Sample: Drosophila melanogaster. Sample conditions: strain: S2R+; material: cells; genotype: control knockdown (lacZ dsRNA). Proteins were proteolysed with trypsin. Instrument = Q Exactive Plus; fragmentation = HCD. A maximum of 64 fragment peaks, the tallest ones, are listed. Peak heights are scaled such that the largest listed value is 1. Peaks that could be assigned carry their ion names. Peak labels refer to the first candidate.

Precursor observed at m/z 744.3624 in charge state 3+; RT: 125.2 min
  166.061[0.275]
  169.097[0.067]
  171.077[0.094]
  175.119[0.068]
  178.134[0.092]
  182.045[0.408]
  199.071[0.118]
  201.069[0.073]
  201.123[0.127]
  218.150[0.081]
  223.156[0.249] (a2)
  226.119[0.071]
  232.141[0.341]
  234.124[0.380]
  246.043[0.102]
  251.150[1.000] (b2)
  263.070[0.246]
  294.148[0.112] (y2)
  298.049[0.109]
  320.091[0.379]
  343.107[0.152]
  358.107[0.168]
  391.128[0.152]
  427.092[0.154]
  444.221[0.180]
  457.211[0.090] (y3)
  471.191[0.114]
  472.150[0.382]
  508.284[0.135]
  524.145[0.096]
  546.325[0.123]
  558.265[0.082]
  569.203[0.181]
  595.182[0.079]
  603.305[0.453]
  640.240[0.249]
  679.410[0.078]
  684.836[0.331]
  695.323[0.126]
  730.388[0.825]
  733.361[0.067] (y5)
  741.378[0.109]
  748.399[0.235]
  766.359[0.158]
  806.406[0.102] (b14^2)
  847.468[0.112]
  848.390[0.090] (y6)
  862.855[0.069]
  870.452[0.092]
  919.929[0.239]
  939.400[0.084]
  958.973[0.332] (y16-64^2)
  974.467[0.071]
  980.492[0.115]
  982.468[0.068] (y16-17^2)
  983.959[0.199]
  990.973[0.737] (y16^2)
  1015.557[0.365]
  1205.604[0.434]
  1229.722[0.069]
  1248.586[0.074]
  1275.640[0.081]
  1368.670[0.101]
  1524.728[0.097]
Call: LHPTAQQLDEHLDLYYM[+15.9949]K
Certainty: fairly high, 90%
PTMs: oxidation on M17; Molecular formula: C100H151N25O31S; Calculated monoisotopic mass: 2230.0729 Da; Precursor mass error: -3.4 ppm; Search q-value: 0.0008; Source protein: Midasin (Dmel\CG13185, A8DYB0); Residues whose order the peaks leave open: L1-H2, P3-L12, M17-K18